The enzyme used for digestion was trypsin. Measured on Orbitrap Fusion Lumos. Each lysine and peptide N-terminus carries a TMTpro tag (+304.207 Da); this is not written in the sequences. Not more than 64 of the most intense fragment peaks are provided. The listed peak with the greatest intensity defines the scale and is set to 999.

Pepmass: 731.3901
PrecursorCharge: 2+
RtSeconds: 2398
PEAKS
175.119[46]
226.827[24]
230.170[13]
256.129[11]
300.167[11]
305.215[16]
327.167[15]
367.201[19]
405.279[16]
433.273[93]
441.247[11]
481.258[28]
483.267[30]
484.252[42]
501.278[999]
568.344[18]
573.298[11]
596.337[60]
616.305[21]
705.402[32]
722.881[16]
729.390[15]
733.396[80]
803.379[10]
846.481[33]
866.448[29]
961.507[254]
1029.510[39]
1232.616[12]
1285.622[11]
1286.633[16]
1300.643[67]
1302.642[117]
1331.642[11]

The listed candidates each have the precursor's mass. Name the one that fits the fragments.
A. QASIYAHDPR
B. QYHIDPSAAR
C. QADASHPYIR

Answer: B

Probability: 0.99
Ion assignments: y1 (175.119), internal PSA (256.129), y3-NH3 (300.167), intact tag (305.215), internal PSAA (327.167), a1 (405.279), b1 (433.273), b5++ (481.258), y5-H2O (483.267), y5-NH3 (484.252), y5 (501.278), a2 (568.344), b7++ (573.298), b2 (596.337), y6 (616.305), a3 (705.402), parent-NH3++ (722.881), y7 (729.390), b3 (733.396), b4 (846.481), y8 (866.448), b5 (961.507), y9 (1029.510)